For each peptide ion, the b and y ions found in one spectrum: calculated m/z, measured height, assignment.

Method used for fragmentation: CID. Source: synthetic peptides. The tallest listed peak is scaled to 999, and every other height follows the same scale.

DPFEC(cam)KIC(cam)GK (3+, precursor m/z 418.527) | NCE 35
147.113 6 y1
182.586 1 y3 2+
204.134 9 y2
213.087 106 b2
239.128 14 y4 2+
303.176 23 y5 2+
360.155 59 b3
364.165 58 y3
383.191 239 y6 2+
389.165 9 b6 2+
445.707 10 b7 2+
447.712 217 y7 2+
477.249 53 y4
489.198 70 b4
521.246 999 y8 2+
525.723 8 b8 2+
554.234 5 b9 2+
569.773 104 y9 2+
605.344 8 y5
649.229 13 b5
765.375 12 y6
777.324 6 b6
890.408 1 b7

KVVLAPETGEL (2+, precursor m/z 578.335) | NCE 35
228.171 7 b2
256.184 1 b5 2+
261.145 7 y2
318.166 13 y3
327.239 70 b3
419.214 48 y4
440.323 292 b4
448.266 3 b9 2+
511.360 973 b5
512.787 334 b10 2+
548.256 8 y5
608.413 9 b6
645.309 999 y6
716.346 294 y7
737.456 77 b7
829.430 118 y8
838.503 56 b8
895.525 37 b9
928.499 27 y9
1024.567 140 b10
1027.567 3 y10

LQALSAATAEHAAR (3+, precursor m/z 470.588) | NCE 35
159.100 2 y3 2+
175.119 15 y1
227.630 21 y4 2+
242.150 999 b2
246.156 27 y2
292.151 6 y5 2+
313.187 328 b3
317.193 49 y3
327.670 22 y6 2+
378.193 50 y7 2+
426.271 97 b4
454.252 76 y4
513.303 27 b5
547.285 12 b11 2+
582.804 1 b12 2+
583.295 83 y5
584.340 32 b6
648.836 470 y13 2+
654.332 75 y6
655.377 29 b7
755.379 93 y7
756.425 36 b8
826.417 47 y8
827.462 18 b9
897.454 10 y9
956.505 1 b10
984.486 22 y10
1097.570 1 y11

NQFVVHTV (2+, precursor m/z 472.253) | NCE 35
219.134 43 y2
228.134 19 y4 2+
243.109 485 b2
277.668 1 y5 2+
351.203 4 y6 2+
356.193 159 y3
363.190 13 b6 2+
390.177 238 b3
413.714 133 b7 2+
415.232 55 y7 2+
455.261 854 y4
489.246 110 b4
554.330 289 y5
588.314 72 b5
701.398 999 y6
725.373 53 b6
826.421 11 b7
829.457 2 y7

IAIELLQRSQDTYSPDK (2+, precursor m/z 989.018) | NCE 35
298.213 5 b3
359.193 178 y3
427.255 35 b4
446.225 149 y4
469.295 11 b8 2+
477.214 3 y8 2+
512.811 16 b9 2+
520.730 7 y9 2+
540.339 49 b5
598.781 1 y10 2+
609.288 59 y5
634.354 7 b11 2+
653.423 27 b6
662.810 8 y11 2+
684.878 21 b12 2+
710.336 686 y6
766.409 19 b13 2+
775.894 106 y13 2+
781.482 25 b7
809.925 32 b14 2+
825.362 88 y7
840.415 28 y14 2+
858.452 20 b15 2+
896.957 76 y15 2+
915.965 21 b16 2+
932.476 46 y16 2+
937.583 139 b8
953.421 71 y8
1024.615 59 b9
1040.453 124 y9
1152.674 118 b10
1196.554 82 y10
1267.700 999 b11
1324.613 72 y11
1368.748 110 b12
1437.697 36 y12
1531.812 260 b13
1550.781 31 y13
1618.844 392 b14
1679.823 10 y14
1715.896 1 b15
1830.923 109 b16

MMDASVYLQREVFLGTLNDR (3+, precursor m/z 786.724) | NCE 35
259.140 1 y4 2+
263.088 25 b2
290.146 12 y2
309.664 3 y5 2+
338.175 2 y6 2+
378.115 53 b3
394.717 10 y7 2+
404.189 147 y3
449.152 43 b4
468.251 43 y8 2+
517.273 137 y4
536.184 22 b5
582.306 9 y10 2+
598.284 78 b10 2+
618.321 254 y5
635.253 57 b6
660.357 110 y11 2+
662.805 439 b11 2+
675.342 999 y6
712.339 527 b12 2+
724.386 112 y12 2+
780.928 41 y13 2+
798.316 19 b7
842.415 477 b14 2+
862.460 418 y14 2+
870.926 165 b15 2+
911.400 26 b8
911.994 196 y15 2+
921.450 109 b16 2+
935.495 460 y8
955.510 240 y16 2+
977.992 71 b17 2+
991.029 117 y17 2+
1034.563 83 y9
1039.459 157 b9
1048.542 545 y18 2+
1092.527 6 b19 2+
1114.062 113 y19 2+
1163.605 34 y10
1195.560 13 b10
1324.602 23 b11
1423.671 41 b12
1560.849 1 y13
1570.739 14 b13
1683.823 1 b14

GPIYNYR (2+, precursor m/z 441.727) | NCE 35
155.081 165 b2
175.119 22 y1
268.166 177 b3
308.148 2 y4 2+
338.182 68 y2
364.690 172 y5 2+
413.216 98 y6 2+
431.229 70 b4
452.225 246 y3
545.272 13 b5
615.289 999 y4
708.335 8 b6
728.373 304 y5
825.425 1 y6